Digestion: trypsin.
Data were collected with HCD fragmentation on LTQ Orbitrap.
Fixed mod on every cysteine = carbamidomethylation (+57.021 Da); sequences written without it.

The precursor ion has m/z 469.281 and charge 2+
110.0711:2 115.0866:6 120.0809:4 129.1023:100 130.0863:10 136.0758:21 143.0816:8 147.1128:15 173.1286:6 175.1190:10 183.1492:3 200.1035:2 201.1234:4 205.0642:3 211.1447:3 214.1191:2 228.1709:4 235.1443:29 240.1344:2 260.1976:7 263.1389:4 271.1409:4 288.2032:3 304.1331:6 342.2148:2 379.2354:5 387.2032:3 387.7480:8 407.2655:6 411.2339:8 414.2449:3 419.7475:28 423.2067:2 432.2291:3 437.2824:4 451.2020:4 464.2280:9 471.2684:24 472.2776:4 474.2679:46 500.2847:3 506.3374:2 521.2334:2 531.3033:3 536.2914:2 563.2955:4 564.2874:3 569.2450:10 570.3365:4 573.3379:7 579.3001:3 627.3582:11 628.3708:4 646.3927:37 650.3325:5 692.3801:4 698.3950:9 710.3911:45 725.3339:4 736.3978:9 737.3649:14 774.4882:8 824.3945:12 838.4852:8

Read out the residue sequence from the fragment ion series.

In neutral form, the 2+ precursor at m/z 469.281 has a mass of 936.547 Da.

The y series is read from the C-terminus and starts from water plus a proton (19.018):
y1 147.1128: +128.0950 = K
y2 260.1976: +113.0848 = L/I
y3 407.2655: +147.0679 = F
y4 506.3374: +99.0719 = V
y6 710.3911: +204.0537 = a gap that fits G + M(+15.99) (order open)
y7 838.4852: +128.0941 = K
From: last y ion; to: whole peptide (MH+); difference: 99.07 = V

b ladder as read from the N-terminus, with a proton (1.007) as the base:
b2 228.1709: +227.1636 = a gap that fits K + V (order open)
b4 432.2291: +204.0582 = a gap that fits G + M(+15.99) (order open)

Sequence with mass gaps: VK[gap 204.0582]VFLK. Read L as L or I.

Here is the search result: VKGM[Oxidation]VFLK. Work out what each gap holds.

GM[Oxidation] accounts for the 204.0582 gap (calc. 204.057).
Whole peptide: calculated 936.547 Da, measured 936.547.

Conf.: 0.99
Fragment annotation: y1+ (147.1128); y2+ (260.1976); y3+ (407.2655); y4+ (506.3374); y6+ (710.3911); y7+ (838.4852); y7++ (419.7475); b2+ (228.1709); b4+ (432.2291); y1-H2O+ (129.1023); y1-NH3+ (130.0863); y6-CH4SO+ (646.3927); y7-CH4SO+ (774.4882); y7-CH4SO++ (387.7480); y7-NH3++ (411.2339); b2-NH3+ (211.1447); p-CH4SO++ (437.2824); internal GM[Oxidation]V (304.1331); internal GM[Oxidation]VF (451.2020); imm(F) (120.0809)